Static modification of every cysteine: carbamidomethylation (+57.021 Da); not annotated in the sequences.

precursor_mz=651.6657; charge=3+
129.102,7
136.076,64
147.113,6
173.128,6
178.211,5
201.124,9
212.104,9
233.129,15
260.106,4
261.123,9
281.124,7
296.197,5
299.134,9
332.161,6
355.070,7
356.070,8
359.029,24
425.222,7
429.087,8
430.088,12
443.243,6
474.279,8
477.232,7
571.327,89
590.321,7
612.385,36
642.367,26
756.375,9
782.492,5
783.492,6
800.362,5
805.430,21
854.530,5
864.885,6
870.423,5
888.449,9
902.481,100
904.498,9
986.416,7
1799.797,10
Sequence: LSLEFPNSYPYAPPMVK - 99%
Modified residues: none
Formula: C93H137N19O25S
Share of listed intensity explained: 69%
Cleavages seen: 9 of 16
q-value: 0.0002
Precursor neutral mass: 1951.975 Da
Fragment annotation:
m/z 129.102: y1-H2O
m/z 136.076: imm. Y
m/z 147.113: y1
m/z 173.128: a2
m/z 201.124: b2
m/z 212.104: internal PN
m/z 233.129: internal YP-CO
m/z 261.123: internal YP
m/z 281.124: internal PNS-H2O
m/z 296.197: b3-H2O
m/z 299.134: internal PNS
m/z 332.161: internal PYA
m/z 425.222: internal PPMV
m/z 474.279: y4
m/z 571.327: y5
m/z 590.321: b5
m/z 642.367: y6
m/z 805.430: y7
m/z 888.449: b8
m/z 902.481: y8

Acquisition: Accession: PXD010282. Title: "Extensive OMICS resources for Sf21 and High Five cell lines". The study's record names Spodoptera frugiperda and Trichoplusia ni. Conditions of this sample: strain: High Five; material: cells; extract: tryptic peptides, high pH reversed-phase prefractionated; method: MaxQuant Andromeda peak list, HCD FTMS. The digesting enzyme was trypsin. Peaks come from MaxQuant's processed lists, in which most multiply charged fragments are given as 1+.